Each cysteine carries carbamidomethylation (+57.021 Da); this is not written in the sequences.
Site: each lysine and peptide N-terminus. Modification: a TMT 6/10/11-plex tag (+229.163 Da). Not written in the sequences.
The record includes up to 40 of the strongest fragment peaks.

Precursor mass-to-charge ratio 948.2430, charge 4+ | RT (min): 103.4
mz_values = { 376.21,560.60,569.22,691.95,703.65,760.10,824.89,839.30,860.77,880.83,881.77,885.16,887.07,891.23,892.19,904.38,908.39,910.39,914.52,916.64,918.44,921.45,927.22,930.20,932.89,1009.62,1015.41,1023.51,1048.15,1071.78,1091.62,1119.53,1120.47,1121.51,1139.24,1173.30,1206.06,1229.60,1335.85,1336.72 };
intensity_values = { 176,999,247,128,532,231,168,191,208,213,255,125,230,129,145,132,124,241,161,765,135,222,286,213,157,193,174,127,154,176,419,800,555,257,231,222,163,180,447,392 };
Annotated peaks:
y5 569.22
y9 1023.51
y10++ +P 560.60
y16++ 887.07
y19++ +ADA 1015.41
y20++ +L 1071.78
b15++ 916.64
b17++ +DA 1009.62
b20++ +YYL 1229.60
b23++ +GGV 1335.85
y8-H2O 908.39
Rank 1: ATVFSVEQENALELADAYYLGGVPPDQ(deam)LPPSLR
Confidence: 30%
Could also be: other - 70%
Measured neutral mass: 3788.943 Da

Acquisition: Sample origin: Sus scrofa domesticus. The sample: material: lung tissue; tmt mix: control and hydrogen sulfide inhalation lung samples; fraction: fraction 4. Proteolysis: trypsin. The fragmentation method was CID, and the measurements were made on Orbitrap Fusion Lumos. Fragment masses are of low resolution, good to about 0.5 m/z.